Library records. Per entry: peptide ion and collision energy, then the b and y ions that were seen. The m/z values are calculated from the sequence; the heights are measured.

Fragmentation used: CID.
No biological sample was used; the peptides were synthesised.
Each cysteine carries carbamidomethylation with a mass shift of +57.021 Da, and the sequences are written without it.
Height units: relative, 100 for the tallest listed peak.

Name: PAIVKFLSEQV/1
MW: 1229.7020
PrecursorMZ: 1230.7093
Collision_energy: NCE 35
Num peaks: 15
375.187 1 y3
381.250 4 b4
462.219 1 y4
509.345 7 b5
575.304 1 y5
656.413 13 b6
722.372 2 y6
769.497 36 b7
850.467 16 y7
856.529 21 b8
949.535 12 y8
985.572 81 b9
1062.619 4 y9
1113.630 100 b10
1133.656 1 y10

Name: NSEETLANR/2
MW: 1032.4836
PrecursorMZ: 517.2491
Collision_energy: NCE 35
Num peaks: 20
175.119 5 y1
202.082 35 b2
237.145 1 y4 2+
287.669 1 y5 2+
289.162 31 y2
331.125 27 b3
352.190 1 y6 2+
360.199 92 y3
416.712 5 y7 2+
460.167 51 b4
460.228 51 y8 2+
473.283 43 y4
561.215 16 b5
574.331 78 y5
674.299 26 b6
703.373 100 y6
745.336 13 b7
832.416 78 y7
859.379 5 b8
919.448 4 y8

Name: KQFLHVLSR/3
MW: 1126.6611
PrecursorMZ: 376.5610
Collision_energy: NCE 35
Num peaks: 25
129.084 18 b2 2+
175.119 24 y1
188.121 1 y3 2+
237.655 16 y4 2+
257.161 3 b2
259.160 1 b4 2+
262.151 24 y2
306.185 33 y5 2+
327.690 80 b5 2+
362.727 6 y6 2+
375.235 11 y3
377.224 1 b6 2+
404.229 2 b3
433.766 6 b7 2+
436.261 32 y7 2+
474.303 100 y4
477.282 1 b8 2+
500.290 96 y8 2+
517.313 13 b4
611.362 9 y5
654.372 20 b5
724.446 3 y6
753.441 1 b6
866.525 1 b7
871.515 1 y7

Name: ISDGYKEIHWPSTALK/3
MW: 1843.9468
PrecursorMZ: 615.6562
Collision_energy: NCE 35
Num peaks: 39
201.123 4 b2
260.160 3 y5 2+
260.197 3 y2
308.687 3 y6 2+
316.150 3 b3
331.234 3 y3
373.172 5 b4
397.190 3 b7 2+
401.727 8 y7 2+
432.282 6 y4
470.256 29 y8 2+
519.314 10 y5
522.261 64 b9 2+
526.798 48 y9 2+
536.235 6 b5
591.319 14 y10 2+
615.301 1 b10 2+
616.366 1 y6
655.367 11 y11 2+
664.330 5 b6
707.344 4 b12 2+
736.898 14 y12 2+
757.867 7 b13 2+
765.409 39 y13 2+
793.373 52 b7
793.386 52 b14 2+
802.446 59 y7
822.923 79 y14 2+
849.928 23 b15 2+
866.439 100 y15 2+
906.457 13 b8
939.505 5 y8
1043.516 24 b9
1052.589 2 y9
1181.631 1 y10
1229.595 2 b10
1326.648 1 b11
1472.790 1 y12
1585.765 1 b14

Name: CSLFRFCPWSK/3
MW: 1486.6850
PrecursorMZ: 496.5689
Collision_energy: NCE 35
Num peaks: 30
147.113 1 y1
210.616 1 y3 2+
234.145 3 y2
248.070 7 b2
259.142 2 y4 2+
332.665 2 b5 2+
339.157 1 y5 2+
361.154 10 b3
406.200 3 b6 2+
412.692 2 y6 2+
420.224 1 y3
486.215 5 b7 2+
490.742 72 y7 2+
508.222 1 b4
517.277 19 y4
534.741 1 b8 2+
564.276 37 y8 2+
620.818 100 y9 2+
627.781 2 b9 2+
664.324 41 b5
664.334 41 y10 2+
671.297 5 b10 2+
677.308 2 y5
811.392 2 b6
824.376 3 y6
971.423 2 b7
980.477 1 y7
1068.475 1 b8
1127.546 1 y8
1327.662 1 y10

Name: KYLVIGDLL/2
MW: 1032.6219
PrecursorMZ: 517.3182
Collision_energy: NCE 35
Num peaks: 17
245.186 31 y2
292.166 3 b2
309.205 1 b5 2+
360.213 3 y3
395.229 5 b7 2+
405.250 18 b3
417.234 55 y4
451.771 41 b8 2+
504.318 63 b4
530.318 57 y5
617.402 100 b5
629.387 20 y6
674.424 5 b6
742.471 3 y7
789.451 38 b7
902.535 55 b8
905.534 1 y8

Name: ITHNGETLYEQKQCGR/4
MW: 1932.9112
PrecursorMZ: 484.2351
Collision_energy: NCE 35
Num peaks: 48
175.119 1 y1
215.139 2 b2
232.140 1 y2
233.624 1 b4 2+
259.466 1 y6 3+
260.618 1 y4 2+
262.135 1 b5 2+
302.480 1 y7 3+
324.666 2 y5 2+
326.656 4 b6 2+
352.198 1 b3
377.180 5 b7 2+
388.695 9 y6 2+
392.171 2 y3
394.529 8 y9 3+
428.212 7 y10 3+
433.722 10 b8 2+
453.217 18 y7 2+
466.241 5 b4
471.226 3 y11 3+
472.237 4 b12 3+
490.233 1 y12 3+
515.254 3 b9 2+
520.230 2 y4
523.262 1 b5
534.748 100 y8 2+
568.267 9 b14 3+
573.934 3 y14 3+
579.775 2 b10 2+
587.274 1 b15 3+
591.290 16 y9 2+
607.616 5 y15 3+
641.814 19 y10 2+
643.804 1 b11 2+
648.325 1 y5
652.305 6 b6
706.335 1 y11 2+
707.852 1 b12 2+
734.846 1 y12 2+
753.353 8 b7
776.383 1 y6
791.868 1 y13 2+
851.896 1 b14 2+
866.437 3 b8
880.407 1 b15 2+
905.426 1 y7
1029.500 1 b9
1068.489 1 y8

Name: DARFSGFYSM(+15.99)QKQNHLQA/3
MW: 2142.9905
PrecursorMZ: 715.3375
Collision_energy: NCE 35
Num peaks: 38
218.114 6 y2
289.140 1 b5 2+
331.198 6 y3
343.172 3 b3
391.185 3 b7 2+
419.730 2 y7 2+
468.257 5 y4
472.717 5 b8 2+
483.759 3 y8 2+
490.241 3 b4
516.233 9 b9 2+
557.277 5 y9 2+
577.273 6 b5
582.299 7 y5
589.750 6 b10 2+
600.793 13 y10 2+
634.294 14 b6
682.325 14 y11 2+
710.358 1 y6
755.859 3 y12 2+
781.363 31 b7
784.370 7 y13 2+
827.886 5 y14 2+
838.453 16 y7
838.878 16 b14 2+
901.420 7 y15 2+
907.407 60 b15 2+
944.426 28 b8
963.949 100 b16 2+
966.512 10 y8
979.471 2 y16 2+
1027.979 2 b17 2+
1031.458 10 b9
1113.547 2 y9
1178.494 5 b10
1200.579 2 y10
1306.552 3 b11
1434.647 1 b12

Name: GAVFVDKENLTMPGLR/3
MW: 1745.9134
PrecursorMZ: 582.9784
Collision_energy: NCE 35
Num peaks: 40
173.116 1 y3 2+
175.119 1 y1
221.642 7 y4 2+
228.134 8 b3
287.163 4 y5 2+
288.203 1 y2
337.686 5 y6 2+
345.224 4 y3
359.200 1 b7 2+
375.203 7 b4
394.228 2 y7 2+
423.721 1 b8 2+
442.277 100 y4
451.250 3 y8 2+
474.271 9 b5
480.743 8 b9 2+
515.771 3 y9 2+
537.285 44 b10 2+
573.318 41 y5
587.809 3 b11 2+
589.298 4 b6
637.332 19 y11 2+
653.329 35 b12 2+
674.365 49 y6
686.866 29 y12 2+
717.393 12 b7
760.401 55 y13 2+
786.908 1 b15 2+
787.449 4 y7
809.935 2 y14 2+
845.453 1 y15 2+
846.436 3 b8
901.492 1 y8
960.479 6 b9
1030.535 1 y9
1073.563 5 b10
1158.630 1 y10
1174.610 4 b11
1305.651 1 b12
1372.725 1 y12

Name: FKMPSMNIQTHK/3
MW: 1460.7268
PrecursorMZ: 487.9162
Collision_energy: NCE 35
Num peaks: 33
147.113 1 y1
193.113 1 y3 2+
204.109 1 b3 2+
257.143 1 y4 2+
276.171 14 b2
284.172 1 y2
296.152 1 b5 2+
361.672 1 b6 2+
370.706 3 y6 2+
385.219 3 y3
407.211 10 b3
418.693 3 b7 2+
436.226 1 y7 2+
475.235 2 b8 2+
479.742 5 y8 2+
504.264 1 b4
513.278 8 y4
528.269 33 y9 2+
539.265 1 b9 2+
591.296 3 b5
593.789 100 y10 2+
626.362 5 y5
657.836 7 y11 2+
658.318 10 b11 2+
722.336 3 b6
740.405 4 y6
836.379 3 b7
871.445 1 y7
949.463 1 b8
958.477 1 y8
1055.530 1 y9
1178.570 1 b10
1186.571 1 y10

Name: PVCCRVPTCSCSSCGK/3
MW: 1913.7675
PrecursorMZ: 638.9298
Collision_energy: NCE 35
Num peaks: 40
197.128 27 b2
204.134 5 y2
226.102 3 y4 2+
337.149 31 b5 2+
349.633 4 y6 2+
357.159 24 b3
364.165 13 y3
386.683 40 b6 2+
393.149 4 y7 2+
435.210 12 b7 2+
451.197 13 y4
473.165 14 y8 2+
485.733 20 b8 2+
517.190 14 b4
523.689 4 y9 2+
538.229 40 y5
565.749 30 b9 2+
572.215 93 y10 2+
609.265 16 b10 2+
621.749 56 y11 2+
673.291 20 b5
689.280 15 b11 2+
698.260 30 y6
699.800 63 y12 2+
732.796 7 b12 2+
772.359 100 b6
785.292 70 y7
856.328 11 b14 2+
869.412 2 b7
884.838 17 b15 2+
945.322 53 y8
970.460 9 b8
1046.370 18 y9
1130.490 6 b9
1143.423 47 y10
1217.522 1 b10
1242.491 6 y11
1377.553 1 b11
1464.585 1 b12
1558.623 1 y13